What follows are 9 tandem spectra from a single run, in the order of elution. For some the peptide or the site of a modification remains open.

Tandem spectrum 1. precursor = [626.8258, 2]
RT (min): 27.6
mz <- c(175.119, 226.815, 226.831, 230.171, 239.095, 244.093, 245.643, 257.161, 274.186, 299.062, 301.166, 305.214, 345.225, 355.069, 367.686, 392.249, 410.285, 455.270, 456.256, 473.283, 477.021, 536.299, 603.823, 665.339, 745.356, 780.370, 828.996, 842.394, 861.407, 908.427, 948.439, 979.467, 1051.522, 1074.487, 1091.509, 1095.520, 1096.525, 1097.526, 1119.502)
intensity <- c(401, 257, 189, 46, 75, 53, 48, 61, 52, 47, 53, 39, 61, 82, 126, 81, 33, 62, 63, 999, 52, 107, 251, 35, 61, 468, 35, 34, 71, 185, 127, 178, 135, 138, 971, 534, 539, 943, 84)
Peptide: (+304.21)-SGST(+27.99)DQAVR
Assignment confidence: 0.85
Matched intensity: 37%
Measured neutral mass: 1251.637 Da
Fragment matches:
y1 175.119
y2-NH3 257.161
y2 274.186
intact tag 305.214
y3 345.225
b1 392.249
y4-H2O 455.270
y4-NH3 456.256
y4 473.283
b3 536.299
b4 665.339
b5 780.370
y8 861.407
b6 908.427
b7 979.467

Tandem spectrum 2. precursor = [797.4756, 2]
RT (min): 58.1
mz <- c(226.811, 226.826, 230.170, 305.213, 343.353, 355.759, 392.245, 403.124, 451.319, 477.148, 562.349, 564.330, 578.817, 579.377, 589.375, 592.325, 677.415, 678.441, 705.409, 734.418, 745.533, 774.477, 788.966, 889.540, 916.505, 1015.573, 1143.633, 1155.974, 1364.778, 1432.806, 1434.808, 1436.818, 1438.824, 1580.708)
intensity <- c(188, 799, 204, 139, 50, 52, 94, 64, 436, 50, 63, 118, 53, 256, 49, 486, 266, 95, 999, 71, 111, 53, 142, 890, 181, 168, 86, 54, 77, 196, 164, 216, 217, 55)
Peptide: (+304.21)-ST(+27.99)ALPNVQK(+304.21)
Assignment confidence: 0.85
Matched intensity: 63%
Measured neutral mass: 1592.937 Da
Fragment matches:
intact tag 305.213
b1 392.245
y1 451.319
y2-NH3 562.349
a3 564.330
y2 579.377
b3 592.325
a4 677.415
y3 678.441
b4 705.409
y4-H2O 774.477
prec-NH3++ 788.966
y5 889.540
b6 916.505
b7 1015.573
b8 1143.633

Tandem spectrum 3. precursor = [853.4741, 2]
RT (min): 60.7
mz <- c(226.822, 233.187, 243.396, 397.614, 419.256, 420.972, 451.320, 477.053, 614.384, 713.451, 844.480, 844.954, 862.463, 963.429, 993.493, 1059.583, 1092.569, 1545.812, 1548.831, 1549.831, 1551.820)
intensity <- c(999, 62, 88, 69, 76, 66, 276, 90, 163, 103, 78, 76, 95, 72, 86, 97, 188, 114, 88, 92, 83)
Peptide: (+304.21)-NT(+27.99)VSQMVYK(+304.21)
Assignment confidence: 0.80
Also possible: (+304.21)-NTVS(+27.99)QMVYK(+304.21) (confidence 0.05)
Same sequence; the site is what is uncertain.
Measured neutral mass: 1704.934 Da
Fragment matches under the best match:
b1 419.256
y1 451.320
y2 614.384
y3 713.451
b5 862.463
b6 993.493
y6 1059.583
b7 1092.569

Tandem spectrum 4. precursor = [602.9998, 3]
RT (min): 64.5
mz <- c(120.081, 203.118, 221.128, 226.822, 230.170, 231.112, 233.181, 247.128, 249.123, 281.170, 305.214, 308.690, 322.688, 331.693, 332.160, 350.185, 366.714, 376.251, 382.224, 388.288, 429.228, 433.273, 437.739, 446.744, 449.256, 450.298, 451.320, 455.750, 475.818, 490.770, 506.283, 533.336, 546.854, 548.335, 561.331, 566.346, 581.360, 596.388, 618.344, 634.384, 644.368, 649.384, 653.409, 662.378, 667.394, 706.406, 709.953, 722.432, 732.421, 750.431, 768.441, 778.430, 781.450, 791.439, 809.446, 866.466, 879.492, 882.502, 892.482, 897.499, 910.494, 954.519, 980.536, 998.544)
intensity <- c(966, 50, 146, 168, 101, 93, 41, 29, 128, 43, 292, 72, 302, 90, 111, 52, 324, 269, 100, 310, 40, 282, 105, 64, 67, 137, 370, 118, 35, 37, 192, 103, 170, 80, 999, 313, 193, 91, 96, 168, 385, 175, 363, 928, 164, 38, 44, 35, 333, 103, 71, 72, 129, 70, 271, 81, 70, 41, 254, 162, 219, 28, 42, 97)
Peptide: unassigned
Measured neutral mass: 1805.978 Da

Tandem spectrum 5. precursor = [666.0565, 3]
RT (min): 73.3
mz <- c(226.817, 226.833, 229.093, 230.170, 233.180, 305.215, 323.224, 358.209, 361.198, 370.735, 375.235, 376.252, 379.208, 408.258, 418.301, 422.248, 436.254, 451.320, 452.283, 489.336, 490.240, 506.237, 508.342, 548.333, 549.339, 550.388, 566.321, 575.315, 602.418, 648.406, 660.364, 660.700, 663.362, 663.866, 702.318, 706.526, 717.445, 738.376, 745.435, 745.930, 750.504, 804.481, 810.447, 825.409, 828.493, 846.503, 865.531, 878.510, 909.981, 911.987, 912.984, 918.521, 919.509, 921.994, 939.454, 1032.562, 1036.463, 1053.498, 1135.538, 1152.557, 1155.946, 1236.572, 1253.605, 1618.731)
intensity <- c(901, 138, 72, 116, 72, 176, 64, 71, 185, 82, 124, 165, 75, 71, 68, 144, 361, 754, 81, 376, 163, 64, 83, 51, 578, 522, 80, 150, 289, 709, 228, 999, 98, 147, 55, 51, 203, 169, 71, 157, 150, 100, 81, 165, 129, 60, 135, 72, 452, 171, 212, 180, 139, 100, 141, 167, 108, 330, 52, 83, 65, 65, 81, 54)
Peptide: (+304.21)-AIIS(+27.99)SGGNVDSLVK(+304.21)
Assignment confidence: 0.85
Matched intensity: 27%
Measured neutral mass: 1995.148 Da
Fragment matches:
int(GGN) 229.093
intact tag 305.215
b1 376.252
y1 451.320
b2 489.336
y2 550.388
b3 602.418
b4 717.445
y4 750.504
b5 804.481
y5 865.531
b7 918.521
b8 1032.562

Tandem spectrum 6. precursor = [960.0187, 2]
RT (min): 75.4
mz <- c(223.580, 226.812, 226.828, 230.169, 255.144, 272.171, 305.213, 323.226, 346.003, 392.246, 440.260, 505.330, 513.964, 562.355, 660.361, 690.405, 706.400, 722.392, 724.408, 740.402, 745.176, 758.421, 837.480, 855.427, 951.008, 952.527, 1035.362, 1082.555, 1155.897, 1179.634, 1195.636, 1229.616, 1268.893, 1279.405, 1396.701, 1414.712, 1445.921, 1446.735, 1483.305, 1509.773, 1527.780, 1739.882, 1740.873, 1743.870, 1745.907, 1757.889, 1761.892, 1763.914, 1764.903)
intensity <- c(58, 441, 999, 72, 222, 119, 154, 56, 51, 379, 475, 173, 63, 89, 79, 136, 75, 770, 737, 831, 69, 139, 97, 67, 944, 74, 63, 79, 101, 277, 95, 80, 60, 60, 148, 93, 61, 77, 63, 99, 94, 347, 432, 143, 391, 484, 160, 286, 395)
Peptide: no reliable match
Measured neutral mass: 1918.023 Da

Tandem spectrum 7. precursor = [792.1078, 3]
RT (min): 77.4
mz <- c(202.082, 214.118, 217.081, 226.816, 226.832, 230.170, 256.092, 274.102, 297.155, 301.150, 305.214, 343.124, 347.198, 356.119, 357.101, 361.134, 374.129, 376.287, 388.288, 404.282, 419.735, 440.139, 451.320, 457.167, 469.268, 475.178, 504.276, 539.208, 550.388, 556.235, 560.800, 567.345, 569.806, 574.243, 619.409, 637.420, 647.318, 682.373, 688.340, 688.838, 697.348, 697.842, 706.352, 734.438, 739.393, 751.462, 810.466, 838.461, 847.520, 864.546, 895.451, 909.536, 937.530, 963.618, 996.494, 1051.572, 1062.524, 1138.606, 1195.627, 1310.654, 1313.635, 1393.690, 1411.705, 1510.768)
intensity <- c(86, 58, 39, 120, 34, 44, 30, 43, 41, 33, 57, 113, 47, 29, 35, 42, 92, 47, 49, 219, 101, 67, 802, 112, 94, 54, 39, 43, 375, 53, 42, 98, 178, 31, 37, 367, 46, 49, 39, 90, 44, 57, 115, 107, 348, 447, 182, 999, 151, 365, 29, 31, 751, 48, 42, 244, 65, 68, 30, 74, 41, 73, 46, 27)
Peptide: (+304.21)-VYS(+27.99)GVVNSGDTVLNSVK(+304.21)
Assignment confidence: 0.90
Matched intensity: 77%
Measured neutral mass: 2373.302 Da
Fragment matches:
int(NS) 202.082
int(VN) 214.118
int(DT) 217.081
int(GDT-H2O) 256.092
int(GDT) 274.102
int(VNS) 301.150
intact tag 305.214
int(SGDT) 361.134
int(NSGD) 374.129
a1 376.287
b1 404.282
y1 451.320
y2 550.388
b2 567.345
y3-H2O 619.409
y3 637.420
b3 682.373
y4-NH3 734.438
b4 739.393
y4 751.462
a5 810.466
b5 838.461
y5-NH3 847.520
y5 864.546
a6 909.536
b6 937.530
y6 963.618
b7 1051.572
b8 1138.606
b9 1195.627
b10 1310.654
b11-H2O 1393.690
b11 1411.705
b12 1510.768

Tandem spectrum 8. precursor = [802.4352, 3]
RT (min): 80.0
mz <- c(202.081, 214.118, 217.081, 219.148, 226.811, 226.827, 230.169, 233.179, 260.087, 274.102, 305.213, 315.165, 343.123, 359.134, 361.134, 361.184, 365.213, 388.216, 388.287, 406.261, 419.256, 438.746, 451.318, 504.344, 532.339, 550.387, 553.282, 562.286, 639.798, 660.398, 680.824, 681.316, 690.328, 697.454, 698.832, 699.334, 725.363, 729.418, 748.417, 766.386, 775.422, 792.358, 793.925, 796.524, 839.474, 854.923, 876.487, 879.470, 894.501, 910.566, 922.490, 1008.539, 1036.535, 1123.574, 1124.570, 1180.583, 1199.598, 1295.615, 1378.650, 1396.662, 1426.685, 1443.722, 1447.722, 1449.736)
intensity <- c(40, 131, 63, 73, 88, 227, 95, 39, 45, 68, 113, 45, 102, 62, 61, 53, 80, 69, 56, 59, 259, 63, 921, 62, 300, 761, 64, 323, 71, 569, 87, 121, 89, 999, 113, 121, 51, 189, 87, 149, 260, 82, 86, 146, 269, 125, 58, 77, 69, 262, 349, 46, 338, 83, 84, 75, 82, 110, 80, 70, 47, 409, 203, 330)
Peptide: (+304.21)-NIQS(+27.99)FNSGDTVNVFVK(+304.21)
Assignment confidence: 0.80
Also possible: (+304.21)-NIQSFNS(+27.99)GDTVNVFVK(+304.21) (confidence 0.10)
Same sequence; the site is what is uncertain.
Measured neutral mass: 2404.284 Da
Fragment matches under the best match:
int(NS) 202.081
int(VN) 214.118
int(DT) 217.081
int(SGD) 260.087
int(GDT) 274.102
intact tag 305.213
int(TVN) 315.165
int(SGDT) 361.134
int(NVF) 361.184
b1 419.256
y1 451.318
a2 504.344
b2 532.339
y2 550.387
b3 660.398
y3 697.454
b4 775.422
y4 796.524
a5 894.501
y5 910.566
b5 922.490
a6 1008.539
b6 1036.535
b7 1123.574
b7 13C 1124.570
b8 1180.583
b9 1295.615
b10-H2O 1378.650
b10 1396.662

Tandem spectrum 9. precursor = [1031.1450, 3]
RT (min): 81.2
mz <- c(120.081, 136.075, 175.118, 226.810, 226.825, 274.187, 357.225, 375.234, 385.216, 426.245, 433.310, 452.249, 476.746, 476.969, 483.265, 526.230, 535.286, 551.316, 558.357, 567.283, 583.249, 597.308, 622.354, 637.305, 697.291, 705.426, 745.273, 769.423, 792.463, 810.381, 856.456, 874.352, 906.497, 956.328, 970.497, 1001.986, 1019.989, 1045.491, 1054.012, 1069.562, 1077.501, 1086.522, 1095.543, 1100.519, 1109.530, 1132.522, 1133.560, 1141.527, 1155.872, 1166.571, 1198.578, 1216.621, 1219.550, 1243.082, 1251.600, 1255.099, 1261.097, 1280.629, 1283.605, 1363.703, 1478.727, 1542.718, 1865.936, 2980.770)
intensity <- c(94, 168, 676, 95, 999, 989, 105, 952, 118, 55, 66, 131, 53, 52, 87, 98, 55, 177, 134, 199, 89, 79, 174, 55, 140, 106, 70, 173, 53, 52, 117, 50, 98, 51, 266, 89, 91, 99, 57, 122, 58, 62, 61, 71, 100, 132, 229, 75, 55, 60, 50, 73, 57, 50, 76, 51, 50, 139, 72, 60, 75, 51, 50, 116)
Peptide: (+304.21)-M(+15.99)VAFSNYFFDTTQGHSQINGC(+47.98)TVR
Assignment confidence: 0.90
Matched intensity: 64%
Measured neutral mass: 3090.413 Da
Fragment matches:
F immonium 120.081
Y immonium 136.075
y1 175.118
y2 274.187
y3-H2O 357.225
y3 375.234
b1 452.249
y4 526.230
b2 551.316
b3-CH4SO 558.357
y5 583.249
b3 622.354
y6 697.291
b4-CH4SO 705.426
b4 769.423
y7 810.381
b5 856.456
b6-CH4SO 906.497
b6 970.497
b7-CH4SO 1069.562
b16++ 1077.501
b17-H2O++ 1132.522
b7 1133.560
b17++ 1141.527
y11 1219.550
b19++ 1255.099
b8 1280.629
b20++ 1283.605
b9-CH4SO 1363.703
b10-CH4SO 1478.727
b10 1542.718

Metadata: Digestion: trypsin. Recorded on Orbitrap Fusion Lumos.